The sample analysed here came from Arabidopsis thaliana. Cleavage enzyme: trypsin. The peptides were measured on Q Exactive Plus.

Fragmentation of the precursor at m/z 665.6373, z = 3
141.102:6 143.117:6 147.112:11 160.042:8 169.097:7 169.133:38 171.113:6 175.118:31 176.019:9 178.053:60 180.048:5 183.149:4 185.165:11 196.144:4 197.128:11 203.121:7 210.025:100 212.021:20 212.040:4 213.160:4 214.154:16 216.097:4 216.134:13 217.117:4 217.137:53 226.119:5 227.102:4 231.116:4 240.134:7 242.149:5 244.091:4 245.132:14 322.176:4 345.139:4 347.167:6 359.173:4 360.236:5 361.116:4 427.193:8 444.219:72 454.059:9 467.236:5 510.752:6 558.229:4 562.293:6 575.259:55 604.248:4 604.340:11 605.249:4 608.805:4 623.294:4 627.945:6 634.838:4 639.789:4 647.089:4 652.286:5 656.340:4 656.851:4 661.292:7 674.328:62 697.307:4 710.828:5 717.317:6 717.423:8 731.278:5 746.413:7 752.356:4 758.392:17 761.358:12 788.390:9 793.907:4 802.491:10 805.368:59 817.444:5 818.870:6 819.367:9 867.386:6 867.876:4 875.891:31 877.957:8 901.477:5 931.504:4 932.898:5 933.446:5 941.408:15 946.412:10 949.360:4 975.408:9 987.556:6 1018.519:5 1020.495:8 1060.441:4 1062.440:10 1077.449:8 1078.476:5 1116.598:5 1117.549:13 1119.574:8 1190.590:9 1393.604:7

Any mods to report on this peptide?
No modifications to list.

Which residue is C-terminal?
R (arginine).

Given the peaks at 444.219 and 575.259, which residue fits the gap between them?
Gap 131.040: methionine (M), residue mass 131.040.

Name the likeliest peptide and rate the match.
{"IMNDKDEESKMVMPGDR": 0.99}

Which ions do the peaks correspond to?
175.118 -> y1+; 203.121 -> internal MV-CO; 216.134 -> internal SK; 217.137 -> a2+; 231.116 -> internal MV; 245.132 -> b2+; 347.167 -> y3+; 359.173 -> b3+; 361.116 -> internal MND; 427.193 -> y4-NH3+; 444.219 -> y4+; 467.236 -> y8++; 510.752 -> y9++; 558.229 -> y5-NH3+; 575.259 -> y5+; 627.945 -> y16+++; 639.789 -> y11++; 652.286 -> b11-H2O++; 661.292 -> b11++; 674.328 -> y6+; 697.307 -> y12++; 710.828 -> b12++; 717.317 -> b6+; 752.356 -> y13-H2O++; 761.358 -> y13++; 805.368 -> y7+; 818.870 -> y14++; 819.367 -> y14++ isotope; 875.891 -> y15++; 932.898 -> y16-NH3++; 941.408 -> y16++; 975.408 -> b8+; 1020.495 -> y9+; 1062.440 -> b9+; 1393.604 -> y12+